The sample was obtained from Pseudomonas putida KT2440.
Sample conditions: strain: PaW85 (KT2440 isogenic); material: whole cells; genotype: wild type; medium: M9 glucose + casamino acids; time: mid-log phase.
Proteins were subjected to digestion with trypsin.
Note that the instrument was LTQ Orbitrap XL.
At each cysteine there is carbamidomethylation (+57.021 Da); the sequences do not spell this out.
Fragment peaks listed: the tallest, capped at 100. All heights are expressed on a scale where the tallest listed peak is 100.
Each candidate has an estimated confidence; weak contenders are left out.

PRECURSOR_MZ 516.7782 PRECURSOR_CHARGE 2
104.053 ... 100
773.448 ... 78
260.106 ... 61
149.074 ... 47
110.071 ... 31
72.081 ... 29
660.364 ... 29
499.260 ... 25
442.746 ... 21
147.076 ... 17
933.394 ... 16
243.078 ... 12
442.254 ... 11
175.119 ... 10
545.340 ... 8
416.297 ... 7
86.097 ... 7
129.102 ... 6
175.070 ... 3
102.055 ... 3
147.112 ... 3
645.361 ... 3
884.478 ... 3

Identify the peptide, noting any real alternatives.
MQLDEIRK, probability 0.99

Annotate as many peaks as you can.
| m/z | ion |
|---|---|
| 86.10 | immonium L/I |
| 102.06 | immonium E |
| 104.05 | immonium M |
| 129.10 | y1-H2O |
| 147.11 | y1 |
| 243.08 | b2-NH3 |
| 260.11 | b2 |
| 416.30 | y3 |
| 442.25 | y7-H2O++ |
| 442.75 | y7-NH3++ |
| 545.34 | y4 |
| 660.36 | y5 |
| 773.45 | y6 |
| 884.48 | y7-NH3 |